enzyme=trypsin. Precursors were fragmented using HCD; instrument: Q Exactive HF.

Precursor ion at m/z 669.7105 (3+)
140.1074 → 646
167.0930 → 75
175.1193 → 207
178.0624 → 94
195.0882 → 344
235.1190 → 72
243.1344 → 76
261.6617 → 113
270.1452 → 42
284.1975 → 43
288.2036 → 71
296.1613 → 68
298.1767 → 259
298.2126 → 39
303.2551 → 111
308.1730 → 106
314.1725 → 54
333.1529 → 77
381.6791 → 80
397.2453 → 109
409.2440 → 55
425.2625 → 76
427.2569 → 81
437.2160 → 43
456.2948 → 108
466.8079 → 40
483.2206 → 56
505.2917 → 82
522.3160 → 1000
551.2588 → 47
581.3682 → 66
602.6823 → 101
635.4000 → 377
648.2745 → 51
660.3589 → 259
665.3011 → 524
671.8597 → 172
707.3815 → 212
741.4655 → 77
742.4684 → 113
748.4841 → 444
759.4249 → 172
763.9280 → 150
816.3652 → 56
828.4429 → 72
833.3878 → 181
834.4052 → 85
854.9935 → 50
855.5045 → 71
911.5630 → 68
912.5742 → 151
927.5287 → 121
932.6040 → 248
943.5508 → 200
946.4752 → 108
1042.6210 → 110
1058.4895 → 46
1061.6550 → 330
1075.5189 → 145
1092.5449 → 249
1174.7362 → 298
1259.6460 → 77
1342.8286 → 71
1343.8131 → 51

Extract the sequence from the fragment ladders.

Precursor record: m/z 669.7105 | charge 3+ | neutral mass 2006.110 Da.

y series | from C-terminus | start H2O + H+ (19.018):
y1 175.1193: +156.1015 = R
y2 288.2036: +113.0843 = L/I
y3 425.2625: +137.0589 = H
y4 522.3160: +97.0535 = P
y5 635.4000: +113.0840 = L/I
y6 748.4841: +113.0841 = L/I
y ion 932.6040: +184.1199 = a gap, perhaps A + L/I
y ion 1061.6550: +129.0510 = E
y ion 1174.7362: +113.0812 = L/I
y ion 1342.8286: +168.0924 = a gap, perhaps A + P
From the last y ion to the whole peptide (MH+): 664.29 = a gap (residues unknown)

Series: b; read from: N-terminus; start: a proton (1.007):
b2 195.0882: +194.0809 = a gap, perhaps G + H
b3 308.1730: +113.0848 = L/I
b4 437.2160: +129.0430 = E
b5 551.2588: +114.0428 = N
b6 665.3011: +114.0423 = N
b8 833.3878: +168.0867 = a gap, perhaps A + P
b9 946.4752: +113.0874 = L/I
b10 1075.5189: +129.0437 = E
b ion 1259.6460: +184.1271 = a gap, perhaps A + L/I

Reading, N- to C-terminus: [gap 194.0809]LENN[gap 168.0867]LE[gap 184.1271]LLPHLR (unresolved stretches are given as masses). L stands for leucine or isoleucine, which have the same mass.

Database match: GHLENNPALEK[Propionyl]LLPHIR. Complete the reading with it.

194.0809: GH, 194.080 by calculation
168.0867: PA, 168.090 by calculation
184.1271: K[Propionyl], 184.121 by calculation
Whole peptide: calculated 2006.106 Da, measured 2006.110.

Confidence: 90%
Labelled peaks:
175.1193: y1+
288.2036: y2+
425.2625: y3+
522.3160: y4+
261.6617: y4++
635.4000: y5+
748.4841: y6+
932.6040: y7+
466.8079: y7++
1061.6550: y8+
1174.7362: y9+
1342.8286: y11+
195.0882: b2+
308.1730: b3+
437.2160: b4+
551.2588: b5+
665.3011: b6+
333.1529: b6++
381.6791: b7++
833.3878: b8+
946.4752: b9+
1075.5189: b10+
1259.6460: b11+
505.2917: y4-NH3+
648.2745: b6-NH3+
816.3652: b8-NH3+
1058.4895: b10-NH3+
167.0930: a2+
235.1190: int(PH)
243.1344: int(LE)
296.1613: int(EK[Propionyl]-H2O)
298.2126: int(K[Propionyl]L)
314.1725: int(EK[Propionyl])
409.2440: int(LEK[Propionyl]-H2O)
427.2569: int(LEK[Propionyl])